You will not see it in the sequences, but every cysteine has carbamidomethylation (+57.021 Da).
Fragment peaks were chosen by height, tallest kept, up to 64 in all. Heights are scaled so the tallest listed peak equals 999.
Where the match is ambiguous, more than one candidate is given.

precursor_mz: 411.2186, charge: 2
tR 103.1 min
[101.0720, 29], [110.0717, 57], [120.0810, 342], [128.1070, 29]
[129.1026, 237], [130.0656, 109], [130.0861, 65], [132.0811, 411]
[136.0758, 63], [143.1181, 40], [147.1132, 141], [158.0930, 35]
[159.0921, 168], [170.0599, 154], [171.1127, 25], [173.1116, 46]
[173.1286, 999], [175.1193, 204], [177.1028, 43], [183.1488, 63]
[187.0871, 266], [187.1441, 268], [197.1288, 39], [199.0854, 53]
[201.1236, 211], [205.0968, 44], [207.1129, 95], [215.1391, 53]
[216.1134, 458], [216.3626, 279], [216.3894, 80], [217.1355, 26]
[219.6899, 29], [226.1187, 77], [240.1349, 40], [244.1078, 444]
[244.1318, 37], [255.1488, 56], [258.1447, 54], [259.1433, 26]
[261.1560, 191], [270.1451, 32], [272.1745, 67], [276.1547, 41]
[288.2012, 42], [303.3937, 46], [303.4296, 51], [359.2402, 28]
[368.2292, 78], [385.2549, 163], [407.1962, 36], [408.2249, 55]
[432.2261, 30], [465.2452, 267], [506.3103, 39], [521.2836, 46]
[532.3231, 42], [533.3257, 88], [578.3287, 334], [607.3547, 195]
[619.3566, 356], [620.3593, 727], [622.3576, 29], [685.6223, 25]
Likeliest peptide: GWLGFNK (prob. 0.99)
Modified residues: none | Calculated mass: 820.4232 Da | Error: -0.6 ppm | Intensity explained: 31% | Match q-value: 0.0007 | Protein's organism: Homo sapiens | Peptide ends: one end was not made by the enzyme
Peak annotations: F immonium (120.0810) | y1-H2O (129.1026) | y1-NH3 (130.0861) | y1 (147.1132) | W immonium (159.0921) | a2 (216.1134) | b2 (244.1078) | y2-NH3 (244.1318) | y2 (261.1560) | y3 (408.2249) | LGFN internal (432.2261) | y4 (465.2452) | y5 (578.3287)

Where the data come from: The sample was taken from Homo sapiens. Conditions of this sample: material: brain tissue; clinical group: idiopathic Parkinson's disease. The digestion used trypsin. Acquired on Q Exactive HF with HCD.